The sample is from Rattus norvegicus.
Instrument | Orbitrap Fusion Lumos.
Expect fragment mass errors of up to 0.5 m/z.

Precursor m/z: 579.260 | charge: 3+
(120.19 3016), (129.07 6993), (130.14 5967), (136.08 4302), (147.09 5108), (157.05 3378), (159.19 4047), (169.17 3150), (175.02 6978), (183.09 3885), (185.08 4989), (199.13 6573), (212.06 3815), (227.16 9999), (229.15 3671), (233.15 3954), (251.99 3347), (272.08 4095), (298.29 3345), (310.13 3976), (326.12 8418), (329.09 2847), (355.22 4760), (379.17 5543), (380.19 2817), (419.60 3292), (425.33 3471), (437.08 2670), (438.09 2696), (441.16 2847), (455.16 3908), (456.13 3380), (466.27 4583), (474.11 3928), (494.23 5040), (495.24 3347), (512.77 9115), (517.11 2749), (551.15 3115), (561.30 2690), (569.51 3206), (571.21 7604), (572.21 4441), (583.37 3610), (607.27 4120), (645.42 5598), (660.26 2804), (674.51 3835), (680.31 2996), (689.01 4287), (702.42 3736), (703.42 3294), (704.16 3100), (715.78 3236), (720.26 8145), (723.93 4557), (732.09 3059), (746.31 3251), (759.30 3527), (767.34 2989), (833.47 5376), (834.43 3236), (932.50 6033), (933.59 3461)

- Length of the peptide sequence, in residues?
  14 amino acid residues.

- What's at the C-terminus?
  Lysine, i.e. K.

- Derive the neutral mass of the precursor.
  (m/z − 1.00728) × 3 = 1734.758 Da.

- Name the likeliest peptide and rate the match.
    RDFS(+79.97)AFKDADNELK: 0.98

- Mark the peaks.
  120.19 immonium F | 129.07 a1 or y1-H2O | 147.09 y1 | 272.08 b2 | 329.09 b5++ | 674.51 b11++ | 932.50 y8 or b7

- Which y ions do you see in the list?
  y1.

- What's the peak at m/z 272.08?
  The peak at m/z 272.08 belongs to b2, i.e. the first 2 residues (RD), charge 1+.